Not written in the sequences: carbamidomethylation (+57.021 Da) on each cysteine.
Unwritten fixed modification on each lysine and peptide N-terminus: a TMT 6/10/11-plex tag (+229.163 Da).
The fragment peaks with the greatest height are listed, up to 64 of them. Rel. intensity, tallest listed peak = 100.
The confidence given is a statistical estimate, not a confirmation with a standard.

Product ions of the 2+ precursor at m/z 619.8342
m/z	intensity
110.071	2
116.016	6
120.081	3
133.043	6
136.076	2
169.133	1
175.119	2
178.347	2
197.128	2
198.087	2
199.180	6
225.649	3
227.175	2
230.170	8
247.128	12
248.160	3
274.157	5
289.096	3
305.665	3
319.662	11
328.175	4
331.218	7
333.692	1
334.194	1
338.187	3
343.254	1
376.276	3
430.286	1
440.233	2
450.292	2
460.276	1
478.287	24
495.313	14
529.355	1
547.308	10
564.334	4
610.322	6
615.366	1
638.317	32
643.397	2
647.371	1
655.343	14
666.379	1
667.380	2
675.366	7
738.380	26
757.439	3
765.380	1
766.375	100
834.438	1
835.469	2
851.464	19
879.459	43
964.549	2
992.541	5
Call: TFCQLILD
Estimated probability: 99%
Other contenders: none in contention
Modifications: only the fixed ones | Theoretical neutral mass: 1237.6580 Da | Precursor error: -3.3 ppm | Matched intensity: 71% | Neutral mass: 1237.654 Da | Cleavage: one end was not made by the enzyme | Residues the ladder does not order: L7-D8
Assigned peaks: 120.081 = immonium F, 133.043 = immonium C(cam), 199.180 = int. LI-28, 227.175 = int. LI, 230.170 = intact tag, 247.128 = y2, 289.096 = int. CQ, 331.218 = b1, 450.292 = a2, 460.276 = b2-18, 478.287 = b2, 610.322 = a3, 638.317 = b3, 738.380 = a4, 766.375 = b4, 851.464 = a5, 879.459 = b5, 964.549 = a6, 992.541 = b6

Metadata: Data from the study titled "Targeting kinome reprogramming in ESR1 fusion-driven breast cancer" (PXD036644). Species listed for the study: Homo sapiens and Mus musculus. Experimental condition: material: patient-derived xenograft tumor; clinical group: ER-positive breast cancer; fraction: 05. Proteins were cut into peptides with trypsin. Which instrument and fragmentation? LTQ Orbitrap and HCD.